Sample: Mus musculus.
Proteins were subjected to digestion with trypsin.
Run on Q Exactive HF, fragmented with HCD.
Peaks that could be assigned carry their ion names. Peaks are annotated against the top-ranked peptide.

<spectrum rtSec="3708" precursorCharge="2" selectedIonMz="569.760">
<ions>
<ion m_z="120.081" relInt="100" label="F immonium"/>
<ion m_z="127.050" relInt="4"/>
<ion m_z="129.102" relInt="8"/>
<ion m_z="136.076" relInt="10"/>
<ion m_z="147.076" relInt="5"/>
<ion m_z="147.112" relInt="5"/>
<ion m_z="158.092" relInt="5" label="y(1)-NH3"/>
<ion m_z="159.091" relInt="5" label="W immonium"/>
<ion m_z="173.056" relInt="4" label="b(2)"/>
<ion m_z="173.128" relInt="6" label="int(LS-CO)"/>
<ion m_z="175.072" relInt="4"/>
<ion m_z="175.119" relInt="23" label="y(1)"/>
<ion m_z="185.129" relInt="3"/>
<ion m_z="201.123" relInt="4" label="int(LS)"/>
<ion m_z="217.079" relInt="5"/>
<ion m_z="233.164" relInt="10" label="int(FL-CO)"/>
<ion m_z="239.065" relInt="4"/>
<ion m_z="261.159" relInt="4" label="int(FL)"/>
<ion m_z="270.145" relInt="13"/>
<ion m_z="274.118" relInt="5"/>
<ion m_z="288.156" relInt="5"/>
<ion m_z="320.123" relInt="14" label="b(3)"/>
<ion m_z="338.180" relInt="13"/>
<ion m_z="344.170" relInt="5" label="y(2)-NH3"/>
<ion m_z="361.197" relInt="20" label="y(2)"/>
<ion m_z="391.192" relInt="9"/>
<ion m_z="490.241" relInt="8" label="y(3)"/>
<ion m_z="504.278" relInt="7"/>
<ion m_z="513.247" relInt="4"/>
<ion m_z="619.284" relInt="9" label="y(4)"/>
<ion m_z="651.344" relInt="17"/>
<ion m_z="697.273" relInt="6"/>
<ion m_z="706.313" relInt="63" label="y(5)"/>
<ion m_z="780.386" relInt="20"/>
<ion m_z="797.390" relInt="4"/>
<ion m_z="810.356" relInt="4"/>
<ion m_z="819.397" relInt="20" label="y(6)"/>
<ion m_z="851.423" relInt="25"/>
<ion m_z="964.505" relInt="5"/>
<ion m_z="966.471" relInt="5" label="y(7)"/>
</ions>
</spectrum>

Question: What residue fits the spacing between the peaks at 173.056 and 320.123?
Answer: Difference 147.067, in line with phenylalanine (F) (residue mass 147.068).

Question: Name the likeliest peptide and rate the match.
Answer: GDFLSEEWR
Match probability: 99%
Other possibilities: none found

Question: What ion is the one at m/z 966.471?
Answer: The m/z 966.471 peak is y(7), meaning the last 7 residues (FLSEEWR), charge 1+.

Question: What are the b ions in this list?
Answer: b2 and b3.

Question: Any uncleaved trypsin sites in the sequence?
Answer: None present.